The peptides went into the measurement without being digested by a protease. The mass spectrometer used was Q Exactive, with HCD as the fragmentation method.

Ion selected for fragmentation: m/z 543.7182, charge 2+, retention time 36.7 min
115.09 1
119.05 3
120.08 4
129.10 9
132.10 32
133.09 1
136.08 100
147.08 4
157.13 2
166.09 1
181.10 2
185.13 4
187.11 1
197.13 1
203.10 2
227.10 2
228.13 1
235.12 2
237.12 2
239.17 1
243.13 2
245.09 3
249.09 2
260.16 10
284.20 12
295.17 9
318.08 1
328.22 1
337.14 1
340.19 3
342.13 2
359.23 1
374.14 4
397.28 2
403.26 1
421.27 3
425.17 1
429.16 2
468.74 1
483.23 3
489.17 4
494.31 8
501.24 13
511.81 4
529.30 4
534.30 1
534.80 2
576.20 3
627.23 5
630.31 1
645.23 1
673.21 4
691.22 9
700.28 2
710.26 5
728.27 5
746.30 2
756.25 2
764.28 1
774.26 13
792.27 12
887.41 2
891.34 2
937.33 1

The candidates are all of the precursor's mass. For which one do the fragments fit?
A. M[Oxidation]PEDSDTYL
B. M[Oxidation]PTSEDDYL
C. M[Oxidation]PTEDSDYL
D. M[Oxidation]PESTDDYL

A, peptide M[Oxidation]PEDSDTYL.

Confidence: confident, 99%
Identified fragments: [(132.10, "y1"), (295.17, "y2"), (245.09, "b2"), (374.14, "b3"), (489.17, "b4"), (576.20, "b5"), (691.22, "b6"), (792.27, "b7"), (181.10, "b2-CH4SO"), (425.17, "b4-CH4SO"), (627.23, "b6-CH4SO"), (673.21, "b6-H2O"), (728.27, "b7-CH4SO"), (774.26, "b7-H2O"), (891.34, "b8-CH4SO"), (937.33, "b8-H2O"), (764.28, "a7"), (227.10, "internal PE"), (342.13, "internal PED"), (429.16, "internal PEDS"), (645.23, "internal PEDSDT"), (136.08, "immonium Y")]